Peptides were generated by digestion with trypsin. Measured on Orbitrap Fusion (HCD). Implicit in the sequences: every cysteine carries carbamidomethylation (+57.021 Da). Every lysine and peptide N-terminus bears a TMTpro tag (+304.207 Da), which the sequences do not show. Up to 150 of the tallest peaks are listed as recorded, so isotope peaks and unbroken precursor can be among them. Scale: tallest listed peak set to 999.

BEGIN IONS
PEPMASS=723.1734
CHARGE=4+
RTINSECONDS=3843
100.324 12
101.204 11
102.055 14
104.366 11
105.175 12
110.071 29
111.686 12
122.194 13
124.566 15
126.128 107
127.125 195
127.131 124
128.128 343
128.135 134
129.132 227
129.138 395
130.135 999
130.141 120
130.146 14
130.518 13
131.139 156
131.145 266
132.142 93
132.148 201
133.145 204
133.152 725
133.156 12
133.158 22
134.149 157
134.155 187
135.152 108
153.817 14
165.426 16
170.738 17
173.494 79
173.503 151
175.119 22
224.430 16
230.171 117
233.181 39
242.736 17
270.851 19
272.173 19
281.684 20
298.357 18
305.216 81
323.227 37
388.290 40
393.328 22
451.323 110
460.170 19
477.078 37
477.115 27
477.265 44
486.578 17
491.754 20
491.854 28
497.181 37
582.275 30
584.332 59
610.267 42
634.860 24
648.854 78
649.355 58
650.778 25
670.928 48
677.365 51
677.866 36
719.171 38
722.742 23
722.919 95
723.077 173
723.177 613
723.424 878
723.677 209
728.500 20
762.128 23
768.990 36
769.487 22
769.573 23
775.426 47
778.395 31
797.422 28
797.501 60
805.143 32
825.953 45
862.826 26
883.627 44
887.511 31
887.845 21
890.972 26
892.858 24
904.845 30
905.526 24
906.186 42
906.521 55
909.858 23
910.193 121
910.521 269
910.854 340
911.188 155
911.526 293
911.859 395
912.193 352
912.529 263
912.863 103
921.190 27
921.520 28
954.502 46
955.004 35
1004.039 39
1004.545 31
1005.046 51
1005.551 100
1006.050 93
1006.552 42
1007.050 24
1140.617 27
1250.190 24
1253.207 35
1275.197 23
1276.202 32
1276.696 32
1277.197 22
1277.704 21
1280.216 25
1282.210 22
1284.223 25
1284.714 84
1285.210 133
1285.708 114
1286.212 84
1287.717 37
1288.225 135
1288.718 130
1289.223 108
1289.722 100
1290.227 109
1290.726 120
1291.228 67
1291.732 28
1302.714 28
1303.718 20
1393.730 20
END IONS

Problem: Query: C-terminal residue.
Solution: That is lysine (K).

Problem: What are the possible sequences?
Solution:
  GDEKEEGPVTEQVKK, 99%

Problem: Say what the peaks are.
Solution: 102.055 -> immonium E, 126.128 -> reporter ion, 127.125 -> reporter ion, 127.131 -> reporter ion, 128.128 -> reporter ion, 128.135 -> reporter ion, 129.132 -> reporter ion, 129.138 -> reporter ion, 130.135 -> reporter ion, 130.141 -> reporter ion, 130.146 -> reporter ion, 131.139 -> reporter ion, 131.145 -> reporter ion, 132.142 -> reporter ion, 132.148 -> reporter ion, 133.145 -> reporter ion, 133.152 -> reporter ion, 133.156 -> reporter ion, 133.158 -> reporter ion, 134.149 -> reporter ion, 134.155 -> reporter ion, 135.152 -> reporter ion, 305.216 -> intact tag, 451.323 -> y1+, 477.265 -> b2+, 491.854 -> y3++, 584.332 -> b5++, 648.854 -> b6++, 649.355 -> b6++ isotope, 670.928 -> y6++, 677.365 -> b7++, 677.866 -> b7++ isotope, 723.177 -> precursor++++, 723.424 -> precursor++++ isotope, 723.677 -> precursor++++ 2nd isotope, 762.128 -> y12+++, 768.990 -> y8++, 769.487 -> y8++ isotope, 775.426 -> b9++, 797.501 -> y9++, 805.143 -> y13+++, 825.953 -> b10++, 883.627 -> y2+, 954.502 -> b12++, 955.004 -> b12++ isotope, 1004.039 -> b13++, 1004.545 -> b13++ isotope, 1005.046 -> b13++ 2nd isotope, 1005.551 -> b13++ 3rd isotope

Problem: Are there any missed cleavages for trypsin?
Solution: Cleavage was missed after K4 and K14, for a total of 2.

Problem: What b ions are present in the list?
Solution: b2, b5, b6, b7, b9, b10, b12 and b13.

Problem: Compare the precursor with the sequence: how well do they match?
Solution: +1.5 ppm, based on a calculated m/z of 723.1723.